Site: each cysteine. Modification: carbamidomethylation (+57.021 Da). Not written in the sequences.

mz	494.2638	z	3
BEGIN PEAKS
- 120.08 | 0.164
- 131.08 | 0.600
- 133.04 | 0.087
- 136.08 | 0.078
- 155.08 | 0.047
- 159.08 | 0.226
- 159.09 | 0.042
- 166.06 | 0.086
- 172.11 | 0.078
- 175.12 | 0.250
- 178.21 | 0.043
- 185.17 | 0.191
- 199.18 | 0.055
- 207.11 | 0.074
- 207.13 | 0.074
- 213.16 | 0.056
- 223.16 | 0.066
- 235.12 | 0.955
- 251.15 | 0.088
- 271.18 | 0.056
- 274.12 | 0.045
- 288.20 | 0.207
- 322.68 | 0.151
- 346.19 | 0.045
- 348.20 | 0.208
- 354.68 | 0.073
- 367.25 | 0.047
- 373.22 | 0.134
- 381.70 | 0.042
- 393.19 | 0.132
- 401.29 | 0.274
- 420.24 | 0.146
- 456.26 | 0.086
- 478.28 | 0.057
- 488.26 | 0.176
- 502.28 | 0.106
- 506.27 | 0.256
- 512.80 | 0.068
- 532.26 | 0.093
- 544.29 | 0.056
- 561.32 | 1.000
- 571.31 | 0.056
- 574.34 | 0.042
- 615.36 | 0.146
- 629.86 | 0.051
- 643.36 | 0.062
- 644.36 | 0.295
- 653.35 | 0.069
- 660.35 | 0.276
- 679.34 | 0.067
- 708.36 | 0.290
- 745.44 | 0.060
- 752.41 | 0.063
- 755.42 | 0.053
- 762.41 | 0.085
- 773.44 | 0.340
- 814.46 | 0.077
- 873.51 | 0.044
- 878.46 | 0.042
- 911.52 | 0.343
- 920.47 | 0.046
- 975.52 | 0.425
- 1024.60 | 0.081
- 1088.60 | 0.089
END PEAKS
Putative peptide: SAPHLPGLM[Oxidation]CLLR, probability 99%
Precursor error: +0.4 ppm
Share of listed intensity explained: 81%
Backbone bonds with an ion: 10 of 12
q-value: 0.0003
Protein's organism: Homo sapiens
Measured neutral mass: 1479.770 Da
Assigned peaks:
BEGIN PEAKS
- 120.08 | 0.164 "unassigned"
- 131.08 | 0.600 "a(2)"
- 133.04 | 0.087 "immonium C(cam)"
- 136.08 | 0.078 "unassigned"
- 155.08 | 0.047 "PG internal"
- 159.08 | 0.226 "b(2)"
- 159.09 | 0.042 "unassigned"
- 166.06 | 0.086 "unassigned"
- 172.11 | 0.078 "unassigned"
- 175.12 | 0.250 "y(1)"
- 178.21 | 0.043 "unassigned"
- 185.17 | 0.191 "unassigned"
- 199.18 | 0.055 "unassigned"
- 207.11 | 0.074 "unassigned"
- 207.13 | 0.074 "PH-CO internal"
- 213.16 | 0.056 "unassigned"
- 223.16 | 0.066 "HL-CO internal"
- 235.12 | 0.955 "PH internal"
- 251.15 | 0.088 "HL internal"
- 271.18 | 0.056 "y(2)-NH3"
- 274.12 | 0.045 "CL internal"
- 288.20 | 0.207 "y(2)"
- 322.68 | 0.151 "y(5)-CH4SO++"
- 346.19 | 0.045 "unassigned"
- 348.20 | 0.208 "PHL internal"
- 354.68 | 0.073 "y(5)++"
- 367.25 | 0.047 "unassigned"
- 373.22 | 0.134 "unassigned"
- 381.70 | 0.042 "unassigned"
- 393.19 | 0.132 "b(4)"
- 401.29 | 0.274 "y(3)"
- 420.24 | 0.146 "unassigned"
- 456.26 | 0.086 "y(8)-CH4SO++"
- 478.28 | 0.057 "a(5)"
- 488.26 | 0.176 "y(8)++"
- 502.28 | 0.106 "PHLPG internal"
- 506.27 | 0.256 "b(5)"
- 512.80 | 0.068 "unassigned"
- 532.26 | 0.093 "unassigned"
- 544.29 | 0.056 "y(4)-NH3"
- 561.32 | 1.000 "y(4)"
- 571.31 | 0.056 "unassigned"
- 574.34 | 0.042 "unassigned"
- 615.36 | 0.146 "PHLPGL internal"
- 629.86 | 0.051 "unassigned"
- 643.36 | 0.062 "unassigned"
- 644.36 | 0.295 "y(5)-CH4SO"
- 653.35 | 0.069 "y(11)-NH3++"
- 660.35 | 0.276 "b(7)"
- 679.34 | 0.067 "unassigned"
- 708.36 | 0.290 "y(5)"
- 745.44 | 0.060 "a(8)"
- 752.41 | 0.063 "unassigned"
- 755.42 | 0.053 "b(8)-H2O"
- 762.41 | 0.085 "unassigned"
- 773.44 | 0.340 "b(8)"
- 814.46 | 0.077 "y(7)-CH4SO"
- 873.51 | 0.044 "unassigned"
- 878.46 | 0.042 "y(7)"
- 911.52 | 0.343 "y(8)-CH4SO"
- 920.47 | 0.046 "b(9)"
- 975.52 | 0.425 "y(8)"
- 1024.60 | 0.081 "y(9)-CH4SO"
- 1088.60 | 0.089 "y(9)"
END PEAKS

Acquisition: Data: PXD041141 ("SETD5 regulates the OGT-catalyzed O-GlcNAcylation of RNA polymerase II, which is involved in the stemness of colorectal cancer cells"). The sample was obtained from Homo sapiens. For digestion, trypsin was used. Spectra were acquired by HCD fragmentation; the instrument was Orbitrap Fusion Lumos.